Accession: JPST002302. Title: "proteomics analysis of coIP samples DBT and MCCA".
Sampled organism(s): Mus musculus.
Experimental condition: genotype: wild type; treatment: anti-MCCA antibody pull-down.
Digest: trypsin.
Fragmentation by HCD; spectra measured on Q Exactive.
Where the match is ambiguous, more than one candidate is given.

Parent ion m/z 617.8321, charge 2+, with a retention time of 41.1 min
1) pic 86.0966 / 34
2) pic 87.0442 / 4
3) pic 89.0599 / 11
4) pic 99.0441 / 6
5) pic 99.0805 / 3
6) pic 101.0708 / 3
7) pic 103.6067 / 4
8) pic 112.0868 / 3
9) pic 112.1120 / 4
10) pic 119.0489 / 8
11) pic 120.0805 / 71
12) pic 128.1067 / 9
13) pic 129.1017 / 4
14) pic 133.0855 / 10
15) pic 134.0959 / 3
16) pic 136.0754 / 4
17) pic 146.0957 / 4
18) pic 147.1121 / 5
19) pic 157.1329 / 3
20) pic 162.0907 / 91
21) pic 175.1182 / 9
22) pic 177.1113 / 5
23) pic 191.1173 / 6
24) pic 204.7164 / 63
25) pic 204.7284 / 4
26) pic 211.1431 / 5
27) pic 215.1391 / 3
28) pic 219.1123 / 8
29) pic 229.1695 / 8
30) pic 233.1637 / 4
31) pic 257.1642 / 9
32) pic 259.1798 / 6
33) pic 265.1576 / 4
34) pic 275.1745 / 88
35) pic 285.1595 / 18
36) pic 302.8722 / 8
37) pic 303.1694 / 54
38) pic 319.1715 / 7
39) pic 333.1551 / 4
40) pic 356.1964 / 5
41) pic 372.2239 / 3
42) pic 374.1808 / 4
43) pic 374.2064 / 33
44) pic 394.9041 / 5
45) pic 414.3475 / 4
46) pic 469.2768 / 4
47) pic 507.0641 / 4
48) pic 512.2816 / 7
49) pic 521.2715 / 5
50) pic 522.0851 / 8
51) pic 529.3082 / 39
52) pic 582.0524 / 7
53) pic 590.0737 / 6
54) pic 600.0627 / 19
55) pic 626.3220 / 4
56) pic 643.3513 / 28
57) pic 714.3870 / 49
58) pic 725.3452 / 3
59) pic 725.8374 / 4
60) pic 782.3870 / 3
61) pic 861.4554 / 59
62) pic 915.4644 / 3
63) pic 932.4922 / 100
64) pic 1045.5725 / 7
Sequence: [Acetyl]-FLAFANPLSGR, probability 80%
Measured neutral mass: 1233.650 Da
Ions assigned: 86.0966 = imm(L/I), 112.0868 = imm(R-NH3), 120.0805 = imm(F), 162.0907 = a1, 175.1182 = y1, 191.1173 = int(AF-CO), 211.1431 = int(PL), 219.1123 = int(AF), 265.1576 = y5^2+, 275.1745 = a2, 285.1595 = b2-H2O, 303.1694 = b2, 319.1715 = y3, 333.1551 = int(FAN), 356.1964 = b3-H2O, 374.2064 = b3, 512.2816 = y5-NH3, 521.2715 = b4, 529.3082 = y5, 626.3220 = y6-NH3, 643.3513 = y6, 714.3870 = y7, 861.4554 = y8, 915.4644 = y9-NH3, 932.4922 = y9, 1045.5725 = y10